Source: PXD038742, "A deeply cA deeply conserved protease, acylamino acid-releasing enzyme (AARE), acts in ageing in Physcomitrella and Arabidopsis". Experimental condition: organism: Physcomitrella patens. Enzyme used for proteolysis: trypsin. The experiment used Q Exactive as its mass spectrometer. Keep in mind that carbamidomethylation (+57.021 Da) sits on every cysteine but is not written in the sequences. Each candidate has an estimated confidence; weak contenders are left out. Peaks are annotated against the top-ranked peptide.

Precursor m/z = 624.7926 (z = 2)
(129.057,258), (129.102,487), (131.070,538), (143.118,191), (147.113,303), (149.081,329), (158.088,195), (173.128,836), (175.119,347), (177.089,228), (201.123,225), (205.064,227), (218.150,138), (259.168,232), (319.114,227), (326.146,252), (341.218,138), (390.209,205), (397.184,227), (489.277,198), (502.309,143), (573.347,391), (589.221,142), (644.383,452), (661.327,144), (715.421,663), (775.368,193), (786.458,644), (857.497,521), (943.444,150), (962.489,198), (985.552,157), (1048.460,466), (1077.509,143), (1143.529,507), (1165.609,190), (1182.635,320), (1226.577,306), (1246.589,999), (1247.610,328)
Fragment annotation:
175.119: y1
390.209: y4
489.277: y5
661.327: y7
775.368: y8
1048.460: y11
201.123: b2
1143.529: y12-H2O
173.128: a2
Top hit: SIGSENGDVGASR
Match probability: 99%
Molecular formula: C48H81N17O22
Monoisotopic mass: 1247.5742 Da
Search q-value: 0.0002
Neutral mass: 1247.571 Da